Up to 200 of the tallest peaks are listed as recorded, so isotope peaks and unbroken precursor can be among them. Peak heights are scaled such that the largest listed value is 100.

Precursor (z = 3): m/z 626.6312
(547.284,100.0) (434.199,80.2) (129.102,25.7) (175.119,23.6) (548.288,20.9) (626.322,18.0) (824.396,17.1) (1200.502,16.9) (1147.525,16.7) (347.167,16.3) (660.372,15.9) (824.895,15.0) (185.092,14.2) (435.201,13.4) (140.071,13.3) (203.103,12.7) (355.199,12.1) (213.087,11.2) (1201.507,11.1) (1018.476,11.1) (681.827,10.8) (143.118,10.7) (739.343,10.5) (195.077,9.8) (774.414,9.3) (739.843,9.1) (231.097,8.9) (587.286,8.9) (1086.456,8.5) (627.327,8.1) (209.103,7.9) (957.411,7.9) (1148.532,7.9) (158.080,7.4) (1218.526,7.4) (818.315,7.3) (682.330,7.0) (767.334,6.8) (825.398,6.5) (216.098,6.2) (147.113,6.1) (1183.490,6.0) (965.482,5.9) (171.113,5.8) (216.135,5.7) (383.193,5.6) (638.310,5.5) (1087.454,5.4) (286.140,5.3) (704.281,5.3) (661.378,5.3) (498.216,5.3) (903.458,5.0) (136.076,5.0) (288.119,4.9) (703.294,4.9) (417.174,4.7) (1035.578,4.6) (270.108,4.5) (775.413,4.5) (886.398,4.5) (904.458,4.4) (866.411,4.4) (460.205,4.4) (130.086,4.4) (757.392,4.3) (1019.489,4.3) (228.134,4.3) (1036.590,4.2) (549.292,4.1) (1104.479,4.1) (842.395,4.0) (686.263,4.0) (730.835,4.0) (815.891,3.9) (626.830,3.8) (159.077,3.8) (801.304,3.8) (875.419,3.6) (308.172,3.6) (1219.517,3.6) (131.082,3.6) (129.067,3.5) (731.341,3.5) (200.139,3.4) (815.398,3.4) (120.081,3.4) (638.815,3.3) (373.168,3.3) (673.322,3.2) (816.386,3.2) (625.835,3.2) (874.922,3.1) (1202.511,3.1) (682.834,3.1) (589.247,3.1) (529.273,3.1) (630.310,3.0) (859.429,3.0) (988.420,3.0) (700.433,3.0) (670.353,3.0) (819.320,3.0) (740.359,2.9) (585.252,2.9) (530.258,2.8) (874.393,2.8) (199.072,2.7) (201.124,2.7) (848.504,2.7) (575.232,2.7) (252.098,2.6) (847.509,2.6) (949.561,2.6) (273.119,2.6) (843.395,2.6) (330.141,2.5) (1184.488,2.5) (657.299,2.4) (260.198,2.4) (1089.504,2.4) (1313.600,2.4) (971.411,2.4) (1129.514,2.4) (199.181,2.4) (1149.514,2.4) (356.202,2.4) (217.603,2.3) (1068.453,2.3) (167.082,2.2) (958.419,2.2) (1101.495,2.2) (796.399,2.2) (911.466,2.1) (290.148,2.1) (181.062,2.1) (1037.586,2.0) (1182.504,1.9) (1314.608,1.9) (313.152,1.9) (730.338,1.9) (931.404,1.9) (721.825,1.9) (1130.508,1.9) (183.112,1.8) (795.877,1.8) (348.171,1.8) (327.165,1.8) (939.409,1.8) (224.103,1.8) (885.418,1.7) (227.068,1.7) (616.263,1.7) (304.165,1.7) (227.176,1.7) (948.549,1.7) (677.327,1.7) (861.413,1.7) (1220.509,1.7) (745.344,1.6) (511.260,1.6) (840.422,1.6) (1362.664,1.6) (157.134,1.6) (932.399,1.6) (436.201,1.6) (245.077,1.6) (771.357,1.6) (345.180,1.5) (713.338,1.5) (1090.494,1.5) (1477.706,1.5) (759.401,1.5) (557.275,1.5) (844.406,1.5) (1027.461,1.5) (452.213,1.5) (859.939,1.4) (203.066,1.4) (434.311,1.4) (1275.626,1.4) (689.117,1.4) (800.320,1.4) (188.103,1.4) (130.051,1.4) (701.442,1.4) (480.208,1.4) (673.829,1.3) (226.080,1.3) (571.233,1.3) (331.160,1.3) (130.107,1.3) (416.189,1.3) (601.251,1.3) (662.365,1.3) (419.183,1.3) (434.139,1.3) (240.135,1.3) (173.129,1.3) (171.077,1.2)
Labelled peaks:
mz,ion
131.082,int. TG-CO
143.118,int. GL-CO
159.077,int. TG
171.113,int. GL
173.129,int. LS-CO
175.119,y1+
183.112,int. LS-H2O
199.181,int. IL-CO
200.139,int. NI-CO
201.124,int. LS
203.066,int. DS
203.103,a2+
213.087,b2-H2O+
216.135,int. SK
217.603,y4++
227.068,int. ED-H2O
227.176,int. IL
228.134,int. NI
231.097,b2+
245.077,int. ED
270.108,b3-H2O+
273.119,y2-NH3+
286.140,int. GLD
288.119,b3+
290.148,y2+
313.152,int. DSK-H2O
327.165,int. SKE-H2O
330.141,y3-NH3+
331.160,int. DSK
345.180,int. SKE
347.167,y3+
348.171,y3+ M+1
383.193,b4-H2O+
416.189,y4-H2O+
417.174,y4-NH3+
434.199,y4+
435.201,y4+ M+1
436.201,y4+ M+2
460.205,int. DSKE
498.216,b5-H2O+
529.273,y5-H2O+
530.258,y5-NH3+
547.284,y5+
548.288,y5+ M+1
549.292,y5+ M+2
585.252,b6-H2O+
601.251,b11-NH3++
638.310,y11++
638.815,y11++ M+1
657.299,b12-H2O++
660.372,y6+
661.378,y6+ M+1
673.322,y12-NH3++
673.829,y12-NH3++ M+1
681.827,y12++
682.330,y12++ M+1
682.834,y12++ M+2
713.338,b7-H2O+
730.338,y13-H2O++
730.835,y13-NH3++
731.341,y13-NH3++ M+1
739.343,y13++
739.843,y13++ M+1
757.392,y7-NH3+
774.414,y7+
775.413,y7+ M+1
795.877,y14++
815.398,y15-H2O++
815.891,y15-NH3++
816.386,y15-NH3++ M+1
824.396,y15++
824.895,y15++ M+1
825.398,y15++ M+2
842.395,b8-H2O+
843.395,b8-H2O+ M+1
844.406,b8-H2O+ M+2
866.411,y16-NH3++
874.922,y16++
875.419,y16++ M+1
903.458,y8+
904.458,y8+ M+1
957.411,b9-H2O+
958.419,b9-H2O+ M+1
1018.476,y9+
1086.456,b10-H2O+
1087.454,b10-H2O+ M+1
1104.479,b10+
1129.514,y10-H2O+
1130.508,y10-H2O+ M+1
1147.525,y10+
1148.532,y10+ M+1
1200.502,b11-H2O+
1201.507,b11-H2O+ M+1
1202.511,b11-H2O+ M+2
1218.526,b11+
1275.626,y11+
1313.600,b12-H2O+
1314.608,b12-H2O+ M+1
1362.664,y12+
ID: ETGLDSKEDENILSGDR 0.99
Modified residues: none
Molecular formula: C75H124N22O34
Mass error: +3.6 ppm
Explained intensity: 66%
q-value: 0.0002
Precursor neutral mass: 1876.872 Da
Residues the ladder does not order: none

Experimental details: Single run from the rat cardiomyoblast cell line H9c2, labelled GA. Digestion enzyme: trypsin. Fragmentation type: HCD.